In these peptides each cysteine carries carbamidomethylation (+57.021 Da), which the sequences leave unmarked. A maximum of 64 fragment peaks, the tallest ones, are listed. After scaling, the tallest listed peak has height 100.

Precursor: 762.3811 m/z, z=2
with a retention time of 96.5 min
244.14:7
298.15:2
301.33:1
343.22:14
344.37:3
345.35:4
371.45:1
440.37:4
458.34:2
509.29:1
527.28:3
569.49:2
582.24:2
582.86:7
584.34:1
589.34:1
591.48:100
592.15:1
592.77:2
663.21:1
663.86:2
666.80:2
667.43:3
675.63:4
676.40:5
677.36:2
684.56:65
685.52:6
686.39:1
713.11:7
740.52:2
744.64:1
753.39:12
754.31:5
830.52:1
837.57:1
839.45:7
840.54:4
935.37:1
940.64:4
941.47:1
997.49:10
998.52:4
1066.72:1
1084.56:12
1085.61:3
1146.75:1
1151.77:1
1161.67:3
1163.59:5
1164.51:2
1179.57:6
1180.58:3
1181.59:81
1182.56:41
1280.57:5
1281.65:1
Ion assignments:
m/z 244.14: y(2)
m/z 345.35: y(3)
m/z 458.34: y(4)
m/z 589.34: y(5)
m/z 676.40: y(6)
m/z 839.45: y(7)
m/z 940.64: y(8)
m/z 997.49: y(9)
m/z 1084.56: y(10)
m/z 1181.59: y(11)
m/z 591.48: y(11) 2+
m/z 684.56: y(12) 2+
m/z 713.11: y(13) 2+
m/z 343.22: b(3)
m/z 527.28: b(5)
m/z 584.34: b(6)
m/z 1179.57: b(11)
m/z 1280.57: b(12)
m/z 1163.59: y(11)-H2O
m/z 509.29: b(5)-H2O
m/z 667.43: b(7)-H2O
m/z 1161.67: b(11)-H2O
m/z 753.39: precursor-H2O 2+
m/z 677.36: y(6) isotope
m/z 840.54: y(7) isotope
m/z 941.47: y(8) isotope
m/z 998.52: y(9) isotope
m/z 1085.61: y(10) isotope
m/z 1180.58: b(11) isotope
m/z 1182.56: y(11) isotope
m/z 1281.65: b(12) isotope
Interpretation: VGWPSGTYSMITPK
Certainty: 0.99
Modified residues: none
Elemental formula: C70H106N16O20S
Backbone bonds with an ion: 12 of 13
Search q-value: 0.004
Neutral mass: 1522.748 Da
Peptide ends: one end was not made by the enzyme

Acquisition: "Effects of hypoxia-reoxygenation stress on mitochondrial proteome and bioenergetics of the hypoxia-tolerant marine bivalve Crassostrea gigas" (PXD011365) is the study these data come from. Origin (species): Magallana gigas. The sample: material: gill mitochondria; extract: phosphoprotein-enriched mitochondrial proteins. Enzyme: trypsin. Fragmentation mode: CID. MS2 resolution: low (0.5 m/z tolerance).